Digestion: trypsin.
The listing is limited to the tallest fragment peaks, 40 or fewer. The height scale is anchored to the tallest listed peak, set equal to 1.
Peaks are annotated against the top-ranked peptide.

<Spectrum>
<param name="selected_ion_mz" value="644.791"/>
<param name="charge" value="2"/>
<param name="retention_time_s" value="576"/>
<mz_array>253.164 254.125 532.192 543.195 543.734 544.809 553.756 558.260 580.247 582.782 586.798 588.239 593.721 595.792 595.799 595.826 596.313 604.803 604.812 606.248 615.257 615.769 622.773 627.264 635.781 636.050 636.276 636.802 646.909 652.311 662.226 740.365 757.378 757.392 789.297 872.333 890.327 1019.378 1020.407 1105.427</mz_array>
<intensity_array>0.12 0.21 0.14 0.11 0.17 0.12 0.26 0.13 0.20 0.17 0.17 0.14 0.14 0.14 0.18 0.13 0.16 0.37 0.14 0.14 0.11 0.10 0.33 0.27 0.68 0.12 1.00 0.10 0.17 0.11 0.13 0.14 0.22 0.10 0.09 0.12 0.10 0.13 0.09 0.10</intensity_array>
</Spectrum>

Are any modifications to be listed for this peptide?
Yes, record phosphorylation on Y7.

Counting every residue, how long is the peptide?
9 amino acid residues.

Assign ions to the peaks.
532.192 (y3), 789.297 (y5), 890.327 (y6), 1019.378 (y7), 588.239 (y8^2), 757.378 (b6), 872.333 (y6-18), 253.164 (b2-17), 740.365 (b6-17), 595.799 (precursor-98^2), 635.781 (precursor-18^2), 636.276 (precursor-17^2)

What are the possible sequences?
1. LRETQEY(ph)NR (99%)

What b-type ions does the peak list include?
b6.

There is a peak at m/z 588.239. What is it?
m/z 588.239 = y8^2; the last 8 residues (RETQEYNR), charge 2+.

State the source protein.
Centrosome-associated protein CEP250 (CEP250, Q9BV73), residues 1037 to 1045.